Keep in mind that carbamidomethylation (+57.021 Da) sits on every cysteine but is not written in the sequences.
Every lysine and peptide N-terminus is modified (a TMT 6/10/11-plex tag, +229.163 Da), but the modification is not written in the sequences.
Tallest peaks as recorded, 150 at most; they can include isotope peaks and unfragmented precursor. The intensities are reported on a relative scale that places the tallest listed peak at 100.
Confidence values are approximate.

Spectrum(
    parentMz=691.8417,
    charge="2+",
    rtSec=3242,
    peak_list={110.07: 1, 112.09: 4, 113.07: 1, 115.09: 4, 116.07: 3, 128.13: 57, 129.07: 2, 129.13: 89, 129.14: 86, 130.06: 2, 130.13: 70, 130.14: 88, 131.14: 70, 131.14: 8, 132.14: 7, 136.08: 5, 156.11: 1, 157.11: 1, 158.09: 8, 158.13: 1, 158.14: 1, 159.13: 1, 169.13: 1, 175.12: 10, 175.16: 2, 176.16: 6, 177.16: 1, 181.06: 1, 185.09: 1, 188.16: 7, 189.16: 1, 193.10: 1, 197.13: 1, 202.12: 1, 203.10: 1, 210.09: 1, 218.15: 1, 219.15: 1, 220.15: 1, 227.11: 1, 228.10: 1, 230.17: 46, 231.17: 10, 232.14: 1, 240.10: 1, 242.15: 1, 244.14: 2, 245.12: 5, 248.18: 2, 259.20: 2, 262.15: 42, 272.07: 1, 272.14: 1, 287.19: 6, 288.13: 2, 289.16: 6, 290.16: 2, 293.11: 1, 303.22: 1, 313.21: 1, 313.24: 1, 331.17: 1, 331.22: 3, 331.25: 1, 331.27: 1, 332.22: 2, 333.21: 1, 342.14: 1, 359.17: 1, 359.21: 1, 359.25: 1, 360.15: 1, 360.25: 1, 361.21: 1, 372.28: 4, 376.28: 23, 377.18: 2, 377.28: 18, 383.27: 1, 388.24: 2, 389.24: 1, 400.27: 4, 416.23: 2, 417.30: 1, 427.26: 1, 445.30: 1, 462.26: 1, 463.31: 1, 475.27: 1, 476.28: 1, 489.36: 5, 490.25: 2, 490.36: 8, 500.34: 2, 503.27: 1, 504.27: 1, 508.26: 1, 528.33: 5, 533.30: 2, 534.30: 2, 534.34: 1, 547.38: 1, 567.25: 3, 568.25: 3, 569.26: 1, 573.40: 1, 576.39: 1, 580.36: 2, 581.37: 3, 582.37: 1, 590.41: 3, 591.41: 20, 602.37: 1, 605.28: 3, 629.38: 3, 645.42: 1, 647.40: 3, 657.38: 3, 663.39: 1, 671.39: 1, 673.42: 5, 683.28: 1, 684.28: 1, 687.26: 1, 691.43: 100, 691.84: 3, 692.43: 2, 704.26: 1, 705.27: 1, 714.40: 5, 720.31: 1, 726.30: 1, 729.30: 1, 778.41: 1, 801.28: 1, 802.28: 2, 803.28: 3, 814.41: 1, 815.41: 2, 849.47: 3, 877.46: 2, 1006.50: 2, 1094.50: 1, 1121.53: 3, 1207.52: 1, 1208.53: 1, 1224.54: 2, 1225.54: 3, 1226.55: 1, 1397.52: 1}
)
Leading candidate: GLQEGYEN[Deamidated]SR (prob. 99%)
PTMs: deamidation on N8; Error: +0.9 ppm; Matched intensity: 67%; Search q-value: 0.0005; Protein's organism: Homo sapiens; Observed mass: 1381.669 Da; Order taken from the database: none
Annotation: 129.13 (reporter), 130.14 (reporter), 129.14 (reporter), 131.14 (reporter), 130.13 (reporter), 128.13 (reporter), 230.17 (tag ion), 262.15 (y2), 175.12 (y1), 231.17 (tag ion 13C), 131.14 (reporter), 158.09 (y1-NH3), 132.14 (reporter 13C), 287.19 (b1), 136.08 (imm(Y)), 714.40 (b5), 528.33 (b3), 245.12 (y2-NH3), 400.27 (b2), 372.28 (a2), 112.09 (imm(R-NH3)), 1121.53 (b8), 849.47 (a6), 691.84 (precursor++), 657.38 (b4), 629.38 (a4), 500.34 (a3), 259.20 (a1), 244.14 (y2-H2O), 377.18 (y3), 877.46 (b6), 1006.50 (b7), 360.15 (y3-NH3), 359.17 (y3-H2O), 157.11 (y1-H2O), 726.30 (y6)

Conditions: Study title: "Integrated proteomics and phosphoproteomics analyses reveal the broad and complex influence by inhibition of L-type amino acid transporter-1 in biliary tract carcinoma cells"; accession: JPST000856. Taxonomy: Homo sapiens. Experimental condition: strain: KKU-213; material: biliary tract cancer cells; extract: whole proteome. Protease used: trypsin. Mass spectrometer: Q Exactive.